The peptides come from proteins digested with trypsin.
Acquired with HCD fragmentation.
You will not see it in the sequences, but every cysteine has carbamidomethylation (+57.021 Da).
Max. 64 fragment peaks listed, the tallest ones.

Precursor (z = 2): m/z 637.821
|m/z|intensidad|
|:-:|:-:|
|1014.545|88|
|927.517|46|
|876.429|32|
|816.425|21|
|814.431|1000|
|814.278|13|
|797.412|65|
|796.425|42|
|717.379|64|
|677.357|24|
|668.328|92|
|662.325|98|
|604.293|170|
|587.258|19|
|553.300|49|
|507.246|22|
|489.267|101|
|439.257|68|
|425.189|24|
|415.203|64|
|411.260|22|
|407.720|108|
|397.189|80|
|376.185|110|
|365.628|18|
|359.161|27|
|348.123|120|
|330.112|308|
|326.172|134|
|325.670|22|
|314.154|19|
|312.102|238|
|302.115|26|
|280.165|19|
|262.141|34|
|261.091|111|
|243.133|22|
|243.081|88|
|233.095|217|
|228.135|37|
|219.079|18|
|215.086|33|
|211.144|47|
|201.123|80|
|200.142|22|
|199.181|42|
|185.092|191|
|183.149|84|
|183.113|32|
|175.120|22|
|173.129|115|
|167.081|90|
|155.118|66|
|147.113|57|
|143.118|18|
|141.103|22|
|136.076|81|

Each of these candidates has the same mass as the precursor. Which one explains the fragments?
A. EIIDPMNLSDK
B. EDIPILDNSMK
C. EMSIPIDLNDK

Answer: C (EMSIPIDLNDK). Matching b and y ions: 3 for A, 1 for B and 12 for C.

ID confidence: confident, 99%
Matched peaks:
mz,ion
147.113,y(1)
173.129,internal SI-CO
183.113,internal SI-H2O
183.149,internal IP-CO
200.142,internal LN-CO
201.123,internal SI
211.144,internal IP
219.079,internal MS
228.135,internal LN
233.095,a(2)
243.081,b(2)-H2O
261.091,b(2)
262.141,y(2)
326.172,internal PID
330.112,b(3)-H2O
348.123,b(3)
359.161,y(3)-NH3
376.185,y(3)
407.720,y(7)++
411.260,internal SIPI
439.257,internal IPID
489.267,y(4)
553.300,internal PIDLN
604.293,y(5)
668.328,internal PIDLND
717.379,y(6)
796.425,y(7)-H2O
797.412,y(7)-NH3
814.431,y(7)
927.517,y(8)
1014.545,y(9)